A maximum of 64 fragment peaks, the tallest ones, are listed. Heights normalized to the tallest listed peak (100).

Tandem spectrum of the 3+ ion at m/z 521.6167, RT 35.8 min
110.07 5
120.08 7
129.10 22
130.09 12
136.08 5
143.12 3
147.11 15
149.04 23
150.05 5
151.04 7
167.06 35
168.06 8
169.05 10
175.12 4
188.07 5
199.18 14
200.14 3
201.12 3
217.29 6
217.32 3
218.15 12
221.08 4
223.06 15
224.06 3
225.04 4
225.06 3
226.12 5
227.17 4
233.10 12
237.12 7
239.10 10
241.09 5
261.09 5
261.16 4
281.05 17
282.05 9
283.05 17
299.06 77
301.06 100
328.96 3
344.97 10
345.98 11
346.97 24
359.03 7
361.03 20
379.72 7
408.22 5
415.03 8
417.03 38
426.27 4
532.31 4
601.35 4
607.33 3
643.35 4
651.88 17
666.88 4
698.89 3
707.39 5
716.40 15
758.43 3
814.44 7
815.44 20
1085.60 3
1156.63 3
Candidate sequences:
- METNKPRDLFIAK 0.90
Modifications: none
Formula: C69H115N19O20S
Calculated mass: 1561.8286 Da
Taxon: Mus musculus
Observed mass: 1561.828 Da
Order not fixed by the main ion series: N4-I11
Marked peaks:
110.07 5 ?
120.08 7 imm F
129.10 22 y_1-18
130.09 12 y_1-17
136.08 5 ?
143.12 3 ?
147.11 15 y_1
149.04 23 ?
150.05 5 ?
151.04 7 ?
167.06 35 ?
168.06 8 ?
169.05 10 ?
175.12 4 ?
188.07 5 ?
199.18 14 ?
200.14 3 y_2-18
201.12 3 y_2-17
217.29 6 ?
217.32 3 ?
218.15 12 y_2
221.08 4 ?
223.06 15 ?
224.06 3 ?
225.04 4 ?
225.06 3 ?
226.12 5 ?
227.17 4 ?
233.10 12 a_2
237.12 7 ?
239.10 10 ?
241.09 5 ?
261.09 5 b_2
261.16 4 ?
281.05 17 ?
282.05 9 ?
283.05 17 ?
299.06 77 ?
301.06 100 ?
328.96 3 ?
344.97 10 ?
345.98 11 ?
346.97 24 ?
359.03 7 ?
361.03 20 ?
379.72 7 ?
408.22 5 ?
415.03 8 ?
417.03 38 ?
426.27 4 ?
532.31 4 ?
601.35 4 y_10^2
607.33 3 ?
643.35 4 ?
651.88 17 y_11^2
666.88 4 ?
698.89 3 ?
707.39 5 ?
716.40 15 y_12^2
758.43 3 ?
814.44 7 ?
815.44 20 ?
1085.60 3 ?
1156.63 3 ?

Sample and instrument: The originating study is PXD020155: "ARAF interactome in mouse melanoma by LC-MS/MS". The sample was taken from Mus musculus. Sample details: strain: NRAS-mutated mouse melanoma cells; material: cultured melanoma cells; medium: HAM F-12 with 10% fetal bovine serum; extract: anti-ARAF immunoprecipitation, on-bead tryptic digest. The digesting enzyme was trypsin. The measurements used Q Exactive HF-X as the mass spectrometer and HCD for fragmentation.